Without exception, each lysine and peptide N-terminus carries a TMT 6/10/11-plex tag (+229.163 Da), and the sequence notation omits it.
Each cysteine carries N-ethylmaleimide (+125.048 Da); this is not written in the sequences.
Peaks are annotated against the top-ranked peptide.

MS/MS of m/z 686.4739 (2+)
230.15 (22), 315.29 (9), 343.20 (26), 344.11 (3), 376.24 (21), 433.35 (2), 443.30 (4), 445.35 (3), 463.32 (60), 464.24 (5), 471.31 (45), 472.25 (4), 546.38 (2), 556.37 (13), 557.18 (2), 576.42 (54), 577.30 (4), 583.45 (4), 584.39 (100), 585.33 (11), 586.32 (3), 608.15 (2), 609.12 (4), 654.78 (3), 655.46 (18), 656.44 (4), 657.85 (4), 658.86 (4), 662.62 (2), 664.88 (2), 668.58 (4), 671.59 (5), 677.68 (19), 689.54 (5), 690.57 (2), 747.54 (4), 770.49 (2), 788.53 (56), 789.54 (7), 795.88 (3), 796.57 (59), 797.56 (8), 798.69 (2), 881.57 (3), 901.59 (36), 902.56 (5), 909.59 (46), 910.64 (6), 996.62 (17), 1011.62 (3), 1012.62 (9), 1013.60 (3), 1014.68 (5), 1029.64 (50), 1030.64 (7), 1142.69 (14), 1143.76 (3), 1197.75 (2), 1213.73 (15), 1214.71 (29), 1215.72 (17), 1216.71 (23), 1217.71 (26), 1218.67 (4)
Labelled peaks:
| m/z | ion |
|---|---|
| 376.24 | y1+ |
| 463.32 | y2+ |
| 576.42 | y3+ |
| 689.54 | y4+ |
| 788.53 | y5+ |
| 901.59 | y6+ |
| 1029.64 | y7+ |
| 343.20 | b1+ |
| 471.31 | b2+ |
| 584.39 | b3+ |
| 796.57 | b5+ |
| 909.59 | b6+ |
| 996.62 | b7+ |
| 445.35 | y2-H2O+ |
| 671.59 | y4-H2O+ |
| 770.49 | y5-H2O+ |
| 1011.62 | y7-H2O+ |
| 1012.62 | y7-NH3+ |
| 315.29 | a1+ |
| 443.30 | a2+ |
| 556.37 | a3+ |
| 655.46 | a4+ |
| 881.57 | a6+ |
| 677.68 | p-H2O++ |
| 464.24 | y2+ M+1 |
| 472.25 | b2+ M+1 |
| 577.30 | y3+ M+1 |
| 585.33 | b3+ M+1 |
| 690.57 | y4+ M+1 |
| 789.54 | y5+ M+1 |
| 797.56 | b5+ M+1 |
| 902.56 | y6+ M+1 |
| 910.64 | b6+ M+1 |
| 1013.60 | y7-NH3+ M+1 |
| 1030.64 | y7+ M+1 |
Sequence: LQLVLLSK (prob. 0.99)
Formula: C59[13C]8H120N12[15N]2O15
Precursor error: +4.8 ppm
Bond coverage: 7 of 7
Stretches of unproven order: none

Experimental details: In terms of species, the sample is from Mus musculus. Digestion protease: trypsin. Mass spectrometer: LTQ Orbitrap Velos. Fragmentation method: CID. Fragment m/z values are accurate only to about 0.5.